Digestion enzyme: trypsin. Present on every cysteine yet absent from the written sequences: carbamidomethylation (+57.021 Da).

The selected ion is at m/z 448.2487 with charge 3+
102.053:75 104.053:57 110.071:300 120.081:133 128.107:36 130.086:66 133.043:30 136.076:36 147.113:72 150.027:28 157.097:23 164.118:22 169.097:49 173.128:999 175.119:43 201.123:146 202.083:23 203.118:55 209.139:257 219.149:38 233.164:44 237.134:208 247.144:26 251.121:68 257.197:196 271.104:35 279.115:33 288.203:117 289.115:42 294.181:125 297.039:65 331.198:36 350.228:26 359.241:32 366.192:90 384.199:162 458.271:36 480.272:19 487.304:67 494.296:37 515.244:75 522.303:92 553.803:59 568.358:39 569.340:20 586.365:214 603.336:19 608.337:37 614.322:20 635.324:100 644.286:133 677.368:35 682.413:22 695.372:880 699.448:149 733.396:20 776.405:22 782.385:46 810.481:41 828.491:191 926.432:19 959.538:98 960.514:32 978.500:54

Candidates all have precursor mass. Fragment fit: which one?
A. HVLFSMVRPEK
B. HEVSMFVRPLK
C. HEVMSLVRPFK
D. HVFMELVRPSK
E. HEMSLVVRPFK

The answer is HVFMELVRPSK, option D.

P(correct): 0.99
Fragment annotation:
mz,ion
104.053,Imm-M
110.071,Imm-H
120.081,Imm-F
130.086,y1-NH3
147.113,y1
157.097,y3-H2O^2+
209.139,a2
219.149,int(VF-CO)
237.134,b2
247.144,int(VF)
251.121,int(FM-CO)
279.115,int(FM)
331.198,y3
350.228,y6^2+
366.192,b3-H2O
384.199,b3
480.272,y8^2+
487.304,y4
515.244,b4
553.803,y9^2+
568.358,y5-H2O
569.340,y5-NH3
586.365,y5
603.336,y10^2+
644.286,b5
682.413,y6-NH3
699.448,y6
810.481,y7-H2O
828.491,y7
959.538,y8